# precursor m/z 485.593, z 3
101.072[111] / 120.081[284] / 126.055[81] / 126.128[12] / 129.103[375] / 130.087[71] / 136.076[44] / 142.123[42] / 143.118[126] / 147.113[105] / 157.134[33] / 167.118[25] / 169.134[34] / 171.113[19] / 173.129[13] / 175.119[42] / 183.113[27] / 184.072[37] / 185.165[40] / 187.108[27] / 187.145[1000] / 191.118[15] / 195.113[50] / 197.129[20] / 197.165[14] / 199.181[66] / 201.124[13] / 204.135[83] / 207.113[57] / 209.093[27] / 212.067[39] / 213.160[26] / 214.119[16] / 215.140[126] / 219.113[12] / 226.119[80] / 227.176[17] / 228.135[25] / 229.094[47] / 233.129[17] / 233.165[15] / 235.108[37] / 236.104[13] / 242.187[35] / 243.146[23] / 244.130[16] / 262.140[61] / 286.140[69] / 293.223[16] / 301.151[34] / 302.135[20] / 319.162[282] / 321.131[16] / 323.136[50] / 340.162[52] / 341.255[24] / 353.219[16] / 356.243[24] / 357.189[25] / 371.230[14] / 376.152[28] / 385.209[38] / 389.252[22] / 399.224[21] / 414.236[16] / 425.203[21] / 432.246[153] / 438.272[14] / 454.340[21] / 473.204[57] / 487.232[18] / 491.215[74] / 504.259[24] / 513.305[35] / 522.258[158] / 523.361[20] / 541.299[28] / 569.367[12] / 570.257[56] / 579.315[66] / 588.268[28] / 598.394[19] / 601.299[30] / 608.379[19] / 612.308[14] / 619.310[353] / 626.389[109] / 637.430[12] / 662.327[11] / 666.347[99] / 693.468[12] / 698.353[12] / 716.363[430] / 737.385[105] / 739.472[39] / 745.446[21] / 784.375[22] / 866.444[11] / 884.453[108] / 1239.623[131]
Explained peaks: {"y1": 147.113, "y2": 319.162, "y3": 432.246, "y4": 579.315, "y5": 666.347, "y6": 737.385, "y7": 884.453, "b2": 215.140, "y1-H2O": 129.103, "y1-NH3": 130.087, "y2-H2O": 301.151, "y2-NH3": 302.135, "y3-H2O": 414.236, "y7-H2O": 866.444, "y10-NH3++": 612.308, "b2-H2O": 197.129, "a2": 187.145, "internal-NNK": 357.189, "internal-NNKF": 504.259, "immonium F": 120.081}
Peptide: TLNNKFASFID(cam)K
How sure: favoured, 75%
Also possible: none close
Precursor neutral mass: 1453.757 Da

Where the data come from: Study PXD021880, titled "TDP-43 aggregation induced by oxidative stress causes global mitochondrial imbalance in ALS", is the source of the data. Organism: Mus musculus. Protein cleavage by trypsin. Measurements were performed with Q Exactive HF as the instrument. These are deconvoluted peaks, so an ion of higher charge, the precursor included, can appear at its 1+ m/z.